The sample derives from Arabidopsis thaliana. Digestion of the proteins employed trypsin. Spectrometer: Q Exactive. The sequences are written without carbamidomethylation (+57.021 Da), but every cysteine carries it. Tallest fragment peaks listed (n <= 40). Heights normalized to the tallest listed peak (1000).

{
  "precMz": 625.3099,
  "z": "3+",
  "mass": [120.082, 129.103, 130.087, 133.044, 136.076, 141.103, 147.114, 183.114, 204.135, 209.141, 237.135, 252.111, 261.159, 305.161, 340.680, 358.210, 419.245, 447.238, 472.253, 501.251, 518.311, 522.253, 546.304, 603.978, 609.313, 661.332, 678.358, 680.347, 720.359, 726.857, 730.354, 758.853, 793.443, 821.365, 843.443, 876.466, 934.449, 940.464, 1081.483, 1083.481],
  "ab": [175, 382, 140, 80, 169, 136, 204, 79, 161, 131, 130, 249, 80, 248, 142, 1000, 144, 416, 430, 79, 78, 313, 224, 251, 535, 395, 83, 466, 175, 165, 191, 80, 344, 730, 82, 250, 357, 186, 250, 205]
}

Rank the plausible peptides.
{"[Gln->pyro-Glu]-QVVHVDCIM[Oxidation]LAHNPGGK": "99%"}

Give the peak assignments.
129.103 is y1-H2O+, 130.087 is y1-NH3+, 133.044 is imm C(cam), 147.114 is y1+, 183.114 is a2+, 204.135 is y2+, 209.141 is int. VH-CO, 237.135 is int. VH, 252.111 is int. HN, 261.159 is y3+, 305.161 is y6++, 340.680 is y7++, 358.210 is y4+, 419.245 is a4+, 447.238 is b4+, 472.253 is y5+, 518.311 is a5+, 522.253 is y14+++, 546.304 is b5+, 603.978 is parent-CH4SO+++, 609.313 is y6+, 661.332 is b6+, 680.347 is y7+, 758.853 is b13++, 793.443 is y8+, 821.365 is b7+, 934.449 is b8+, 940.464 is y9+, 1081.483 is b9+